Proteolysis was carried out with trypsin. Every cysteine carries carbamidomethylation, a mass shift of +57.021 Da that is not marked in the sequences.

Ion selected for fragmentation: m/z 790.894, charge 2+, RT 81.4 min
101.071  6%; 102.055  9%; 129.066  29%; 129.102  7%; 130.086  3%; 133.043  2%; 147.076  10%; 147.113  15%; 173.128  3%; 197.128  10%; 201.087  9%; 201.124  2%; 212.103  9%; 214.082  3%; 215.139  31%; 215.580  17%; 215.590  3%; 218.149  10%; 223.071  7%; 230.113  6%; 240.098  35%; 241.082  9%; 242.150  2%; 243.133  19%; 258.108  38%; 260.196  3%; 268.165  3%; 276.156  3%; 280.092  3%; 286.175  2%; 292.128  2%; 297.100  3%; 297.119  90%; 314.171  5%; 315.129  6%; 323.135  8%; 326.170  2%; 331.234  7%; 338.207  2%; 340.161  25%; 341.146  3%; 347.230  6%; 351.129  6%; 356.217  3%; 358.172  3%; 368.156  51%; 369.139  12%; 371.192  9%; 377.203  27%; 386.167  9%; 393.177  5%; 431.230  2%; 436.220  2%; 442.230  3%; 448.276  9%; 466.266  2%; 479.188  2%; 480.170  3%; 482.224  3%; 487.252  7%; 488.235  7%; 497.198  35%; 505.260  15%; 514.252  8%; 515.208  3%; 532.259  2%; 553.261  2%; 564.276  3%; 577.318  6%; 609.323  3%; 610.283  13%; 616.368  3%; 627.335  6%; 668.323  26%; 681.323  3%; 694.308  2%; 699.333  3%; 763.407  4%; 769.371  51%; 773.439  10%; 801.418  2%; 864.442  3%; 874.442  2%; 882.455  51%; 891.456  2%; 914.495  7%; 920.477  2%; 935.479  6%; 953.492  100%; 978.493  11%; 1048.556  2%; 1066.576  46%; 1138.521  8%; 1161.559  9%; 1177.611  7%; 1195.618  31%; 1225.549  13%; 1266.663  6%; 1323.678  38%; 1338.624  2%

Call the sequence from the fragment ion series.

The precursor, m/z 790.894 with charge state 2+, has neutral mass 1579.773 Da.

The y-ion series, read from the C-terminus, with a start of 19.018 (water plus a proton):
y1 147.113: +128.095 = K
y2 276.156: +129.043 = E
y3 377.203: +101.047 = T
y4 505.260: +128.057 = Q
y5 668.323: +163.063 = Y
y6 769.371: +101.048 = T
y7 882.455: +113.084 = L/I
y8 953.492: +71.037 = A
y9 1066.576: +113.084 = L/I
y10 1195.618: +129.042 = E
y11 1266.663: +71.045 = A
y12 1323.678: +57.015 = G
Subtracting the last y ion from MH+: 257.10 = a gap consistent with A + W, or C(+57.02) + P, or E + Q

Start at 1.007 (a proton) and follow the b series from the N-terminus:
b2 258.108: +257.101 = a gap consistent with A + W, or C(+57.02) + P, or E + Q
b3 315.129: +57.021 = G
b4 386.167: +71.038 = A
b5 515.208: +129.041 = E
b7 699.333: +184.125 = a gap consistent with A + L/I

From these steps alone: <257.101>GAELALTYQTEK. Each L may be isoleucine.

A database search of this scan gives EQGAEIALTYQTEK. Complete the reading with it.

The gap of 257.101 is EQ, calculated 257.101.
Calculated mass 1579.773 Da; observed 1579.773 Da.

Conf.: 99%
Fragment ions:
  953.49 y8
  297.12 b3-H2O
  368.16 b4-H2O
  882.46 y7
  769.37 y6
  1066.58 y9
  258.11 b2
  1323.68 y12
  497.20 b5-H2O
  240.10 b2-H2O
  1195.62 y10
  215.14 int(LT)
  129.07 int(GA)
  377.20 y3
  668.32 y5
  243.13 int(EI)
  505.26 y4
  147.11 y1
  610.28 b6-H2O
  369.14 b4-NH3
  197.13 int(LT-H2O)
  102.06 a1
  241.08 b2-NH3
  386.17 b4
  201.09 int(AE)
  371.19 int(GAEI)
  129.10 y1-H2O
  487.25 y4-H2O
  488.24 y4-NH3
  1177.61 y10-H2O
  1266.66 y11
  315.13 b3
  230.11 a2
  935.48 y8-H2O
  101.07 immonium Q
  393.18 int(TYQ)
  314.17 int(AEI)
  515.21 b5
  268.17 int(ALT-H2O)
  681.32 b7-H2O
  864.44 y7-H2O
  699.33 b7
  130.09 y1-NH3
  276.16 y2
  358.17 a4
  286.18 int(ALT)
  292.13 int(YQ)
  1048.56 y9-H2O